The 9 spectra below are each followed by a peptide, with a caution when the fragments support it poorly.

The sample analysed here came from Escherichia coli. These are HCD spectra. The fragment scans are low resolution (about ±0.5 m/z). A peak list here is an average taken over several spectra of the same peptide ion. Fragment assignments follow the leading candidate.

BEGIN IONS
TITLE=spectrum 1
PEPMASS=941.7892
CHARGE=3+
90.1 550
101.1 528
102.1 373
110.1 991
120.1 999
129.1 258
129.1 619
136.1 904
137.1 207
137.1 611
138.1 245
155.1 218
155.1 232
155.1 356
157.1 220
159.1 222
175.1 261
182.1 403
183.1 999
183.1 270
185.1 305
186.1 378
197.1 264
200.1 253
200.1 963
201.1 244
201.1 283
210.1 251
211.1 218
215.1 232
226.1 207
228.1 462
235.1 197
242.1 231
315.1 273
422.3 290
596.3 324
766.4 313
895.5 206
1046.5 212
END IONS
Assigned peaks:
101.1  a1
110.1  immonium H
200.1  a2
210.1  b2-H2O
228.1  b2
315.1  y3-NH3
895.5  y17 2+
Leading candidate: QVIDDAAAHLSEVAQGDDVDAIEQ[Deamidated]AIK[Deamidated]
Match probability: 35%
Close rivals: QVIDDAAAHLSEVAQ[Deamidated]GDDVDAIEQAIK[Deamidated], probability 25%; something else, probability 40%
Positional isomers that this scan does not fully resolve.

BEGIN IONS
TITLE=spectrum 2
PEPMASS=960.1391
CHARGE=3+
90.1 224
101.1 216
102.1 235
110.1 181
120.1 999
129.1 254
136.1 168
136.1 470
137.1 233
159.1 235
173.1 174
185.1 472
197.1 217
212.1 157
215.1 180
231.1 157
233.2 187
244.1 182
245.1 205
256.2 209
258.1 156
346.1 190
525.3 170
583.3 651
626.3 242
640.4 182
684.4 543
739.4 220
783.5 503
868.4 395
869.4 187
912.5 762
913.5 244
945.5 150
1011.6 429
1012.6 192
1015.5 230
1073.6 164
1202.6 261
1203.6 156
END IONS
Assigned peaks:
120.1  immonium F
173.1  y2 2+
215.1  y1-NH3 or b2-H2O
233.2  b2
346.1  b3
1202.6  y20 2+
Leading candidate: MTLEQALEFIDDDELVE[Carbamidomethyl]VTPTSIR[Carbamidomethyl]
Match probability: 10%
Close rivals: MTLEQALEFIDDDE[Carbamidomethyl]LVEVTPTSIR[Carbamidomethyl], probability 10%; MTLEQALEFID[Carbamidomethyl]DDELVEVTPTSIR[Carbamidomethyl], probability 10%; MTLEQALEFIDD[Carbamidomethyl]DELVEVTPTSIR[Carbamidomethyl], probability 10%; something else, probability 60%
Positional isomers that this scan does not fully resolve.

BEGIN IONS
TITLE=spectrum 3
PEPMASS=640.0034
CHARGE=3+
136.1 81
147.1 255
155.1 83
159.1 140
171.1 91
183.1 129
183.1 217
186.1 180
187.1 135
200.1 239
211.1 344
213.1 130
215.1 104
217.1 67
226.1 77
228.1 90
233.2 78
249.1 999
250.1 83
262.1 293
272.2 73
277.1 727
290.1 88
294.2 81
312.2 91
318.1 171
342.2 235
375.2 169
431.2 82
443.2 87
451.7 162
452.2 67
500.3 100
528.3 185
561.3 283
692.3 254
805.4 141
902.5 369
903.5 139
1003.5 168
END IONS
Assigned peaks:
136.1  immonium Y
147.1  y1
200.1  a2
211.1  b2-NH3
228.1  b2
561.3  y9 2+
902.5  y15 2+
Leading candidate: INDEIPDYYIAHLLTK
Match probability: 65%
Close rivals: something else, probability 35%

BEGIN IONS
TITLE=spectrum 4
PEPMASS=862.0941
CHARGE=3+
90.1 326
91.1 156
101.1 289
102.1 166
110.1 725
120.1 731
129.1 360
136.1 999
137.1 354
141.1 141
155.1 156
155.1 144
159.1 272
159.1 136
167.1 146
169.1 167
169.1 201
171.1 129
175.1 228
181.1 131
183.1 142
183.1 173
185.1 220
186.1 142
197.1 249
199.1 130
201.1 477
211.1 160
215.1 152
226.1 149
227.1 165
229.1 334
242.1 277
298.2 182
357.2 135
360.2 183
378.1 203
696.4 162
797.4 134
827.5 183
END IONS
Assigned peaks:
110.1  immonium H
120.1  immonium F
136.1  immonium Y
Leading candidate: DHDTGVSPVFAGGVEYAITPEIATR[Dehydrated]
Match probability: 50%
Close rivals: something else, probability 50%

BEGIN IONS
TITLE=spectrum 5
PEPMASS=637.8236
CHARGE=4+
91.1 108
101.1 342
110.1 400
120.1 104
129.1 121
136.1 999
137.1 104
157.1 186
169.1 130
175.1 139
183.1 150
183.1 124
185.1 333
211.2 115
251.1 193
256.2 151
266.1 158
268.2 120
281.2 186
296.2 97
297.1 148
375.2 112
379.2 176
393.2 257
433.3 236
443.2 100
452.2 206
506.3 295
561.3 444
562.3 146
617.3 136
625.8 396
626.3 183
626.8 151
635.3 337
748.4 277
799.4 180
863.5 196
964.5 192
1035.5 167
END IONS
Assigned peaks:
110.1  immonium H
136.1  immonium Y
506.3  y8 2+
799.4  y14-H2O 2+
Leading candidate: VM[Carbamidomethyl]IHQPLGGYQGQATDIEIHAR[Carbamidomethyl]
Match probability: 15%
Close rivals: VMIH[Carbamidomethyl]QPLGGYQGQATDIEIHAR[Carbamidomethyl], probability 15%; [Carbamidomethyl]-VMIHQPLGGYQGQATDIEIHAR[Carbamidomethyl], probability 10%; something else, probability 60%
Positional isomers that this scan does not fully resolve.

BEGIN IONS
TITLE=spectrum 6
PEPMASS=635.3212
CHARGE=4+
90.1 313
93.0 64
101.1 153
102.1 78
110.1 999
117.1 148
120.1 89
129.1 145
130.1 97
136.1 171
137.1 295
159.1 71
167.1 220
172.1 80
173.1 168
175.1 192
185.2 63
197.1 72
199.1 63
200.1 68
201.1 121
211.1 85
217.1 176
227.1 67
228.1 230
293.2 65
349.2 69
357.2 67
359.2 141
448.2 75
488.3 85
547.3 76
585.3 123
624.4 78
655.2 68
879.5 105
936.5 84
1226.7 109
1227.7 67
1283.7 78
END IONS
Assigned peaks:
110.1  immonium H
200.1  a2
211.1  b2-NH3
228.1  b2
359.2  b3
Leading candidate: VQMLAQAAEEHPLHGGTGIAHT[Carbamidomethyl]R[Carbamidomethyl]
Match probability: 60%
Close rivals: something else, probability 40%

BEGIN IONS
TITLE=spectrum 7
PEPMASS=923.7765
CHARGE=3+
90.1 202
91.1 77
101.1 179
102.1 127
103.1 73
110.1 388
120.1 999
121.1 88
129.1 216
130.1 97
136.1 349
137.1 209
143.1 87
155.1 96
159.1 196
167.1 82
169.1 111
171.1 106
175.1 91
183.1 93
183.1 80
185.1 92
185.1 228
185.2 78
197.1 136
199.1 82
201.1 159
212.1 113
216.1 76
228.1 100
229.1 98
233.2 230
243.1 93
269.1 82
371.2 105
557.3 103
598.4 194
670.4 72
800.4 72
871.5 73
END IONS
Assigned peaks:
120.1  immonium F
136.1  immonium Y
159.1  immonium W
171.1  y1-H2O
233.2  a2
243.1  b2-H2O
800.4  y6-NH3
Leading candidate: FLNTLYTM[Oxidation]GPS[Acetyl]PEPNMTILWSEK[Acetyl]
Match probability: 25%
Close rivals: FLNTLYTMGPS[Acetyl]PEPNM[Oxidation]TILWSEK[Acetyl], probability 25%; something else, probability 50%
Positional isomers that this scan does not fully resolve.

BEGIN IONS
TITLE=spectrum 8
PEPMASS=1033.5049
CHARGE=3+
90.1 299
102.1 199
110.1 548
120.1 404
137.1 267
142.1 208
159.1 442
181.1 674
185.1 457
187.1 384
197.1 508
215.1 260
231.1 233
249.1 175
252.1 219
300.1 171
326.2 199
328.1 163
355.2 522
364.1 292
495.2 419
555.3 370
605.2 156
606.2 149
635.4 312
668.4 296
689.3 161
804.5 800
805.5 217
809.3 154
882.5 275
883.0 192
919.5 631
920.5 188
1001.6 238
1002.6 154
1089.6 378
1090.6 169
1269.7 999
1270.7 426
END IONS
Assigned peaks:
110.1  immonium H
120.1  immonium F
159.1  immonium W
187.1  a2
197.1  b2-H2O
215.1  b2
326.2  b3-H2O
328.1  y2-NH3
689.3  b6-H2O
882.5  y7-H2O
919.5  y22 3+
Leading candidate: ITESEFLWQHNQDPM[Carbamidomethyl]AVDK[Carbamidomethyl]LAEGIR[Carbamidomethyl]
Match probability: 20%
Close rivals: ITESEFLWQH[Carbamidomethyl]NQDPM[Carbamidomethyl]AVDKLAEGIR[Carbamidomethyl], probability 10%; ITESEFLWQH[Carbamidomethyl]NQDPMAVDK[Carbamidomethyl]LAEGIR[Carbamidomethyl], probability 10%; something else, probability 60%
Positional isomers that this scan does not fully resolve.

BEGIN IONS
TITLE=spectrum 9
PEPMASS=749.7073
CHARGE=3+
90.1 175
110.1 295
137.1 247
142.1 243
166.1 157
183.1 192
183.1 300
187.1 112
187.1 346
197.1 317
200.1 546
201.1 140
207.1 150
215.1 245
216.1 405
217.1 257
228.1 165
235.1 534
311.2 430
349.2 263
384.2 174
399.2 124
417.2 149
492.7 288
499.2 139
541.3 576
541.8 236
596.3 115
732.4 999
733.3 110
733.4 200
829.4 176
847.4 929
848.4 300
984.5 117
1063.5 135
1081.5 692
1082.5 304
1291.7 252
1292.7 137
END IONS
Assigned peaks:
110.1  immonium H
187.1  a2 or y1-H2O
197.1  b2-H2O
200.1  y3 2+
215.1  b2
311.2  b3-H2O
399.2  y3
541.8  y8 2+
596.3  y4-NH3
Leading candidate: ITNITDVTPIPHNGC[Carboxymethyl]R[Carboxymethyl]PPK[Carboxymethyl]
Match probability: 60%
Close rivals: something else, probability 40%